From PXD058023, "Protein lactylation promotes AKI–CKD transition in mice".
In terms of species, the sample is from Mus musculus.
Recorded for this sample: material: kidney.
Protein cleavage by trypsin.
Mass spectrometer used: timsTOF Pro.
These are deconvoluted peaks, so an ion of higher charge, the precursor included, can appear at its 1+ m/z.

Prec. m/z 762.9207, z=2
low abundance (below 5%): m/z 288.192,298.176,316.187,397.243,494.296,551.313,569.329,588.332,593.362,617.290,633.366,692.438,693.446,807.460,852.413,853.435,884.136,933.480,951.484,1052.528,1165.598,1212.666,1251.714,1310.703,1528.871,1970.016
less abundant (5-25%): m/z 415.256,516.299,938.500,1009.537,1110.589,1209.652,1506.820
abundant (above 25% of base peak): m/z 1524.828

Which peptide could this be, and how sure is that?
K(+86.04)TVTAMDVVYALK
Probability correct: 90%

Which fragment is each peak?
mz,ion
288.19,a2
298.18,b2-H2O
316.19,b2
397.24,b3-H2O
415.26,b3
494.30,y4
516.30,b4
569.33,b5-H2O
593.36,y5
692.44,y6
807.46,y7
938.50,y8
1009.54,y9
1110.59,y10
1209.65,y11
1310.70,y12
1524.83,precursor